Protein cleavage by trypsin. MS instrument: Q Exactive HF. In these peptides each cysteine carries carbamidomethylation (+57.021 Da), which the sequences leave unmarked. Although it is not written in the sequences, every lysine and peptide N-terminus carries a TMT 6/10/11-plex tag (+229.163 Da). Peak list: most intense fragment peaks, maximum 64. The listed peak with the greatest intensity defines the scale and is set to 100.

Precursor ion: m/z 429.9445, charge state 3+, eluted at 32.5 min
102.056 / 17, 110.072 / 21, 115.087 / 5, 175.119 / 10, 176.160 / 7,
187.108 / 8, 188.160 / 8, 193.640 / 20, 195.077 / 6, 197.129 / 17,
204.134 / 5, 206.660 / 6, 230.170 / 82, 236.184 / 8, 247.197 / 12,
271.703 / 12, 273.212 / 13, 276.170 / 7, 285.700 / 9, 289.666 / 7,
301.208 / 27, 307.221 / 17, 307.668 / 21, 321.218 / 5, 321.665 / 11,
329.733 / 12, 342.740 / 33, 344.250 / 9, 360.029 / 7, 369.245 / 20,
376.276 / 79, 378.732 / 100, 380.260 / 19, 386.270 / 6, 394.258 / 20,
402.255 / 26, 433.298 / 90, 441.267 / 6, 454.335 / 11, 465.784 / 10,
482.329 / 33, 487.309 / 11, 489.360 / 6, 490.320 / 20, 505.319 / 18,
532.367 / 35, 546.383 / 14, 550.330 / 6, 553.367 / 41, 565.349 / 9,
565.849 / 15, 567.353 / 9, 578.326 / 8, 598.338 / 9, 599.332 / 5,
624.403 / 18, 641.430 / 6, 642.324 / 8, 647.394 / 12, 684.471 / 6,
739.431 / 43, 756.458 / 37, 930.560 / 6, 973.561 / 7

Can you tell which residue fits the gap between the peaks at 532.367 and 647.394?
The match is aspartate (D): gap 115.027, residue mass 115.027.

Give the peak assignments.
376.276 is y1+ +K, 433.298 is y2+ +G, 532.367 is y3+ +V, 647.394 is y4+ +D, 386.270 is b1+ +R, 193.640 is b1++, 285.700 is b3++ +LA, 641.430 is b4+ +A, 321.218 is b4++, 756.458 is b5+ +D, 378.732 is b5++, 482.329 is b2-NH3+, 553.367 is b3-NH3+, 624.403 is b4-NH3+, 739.431 is b5-NH3+, 230.170 is whole tag

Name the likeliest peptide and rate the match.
{"RLAADVGK": "99%"}

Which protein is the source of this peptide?
ADP/ATP translocase 1 (Slc25a4, P48962), residues 140 to 147 (shared; other genes: 1).

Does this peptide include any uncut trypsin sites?
After R1; 1 in total.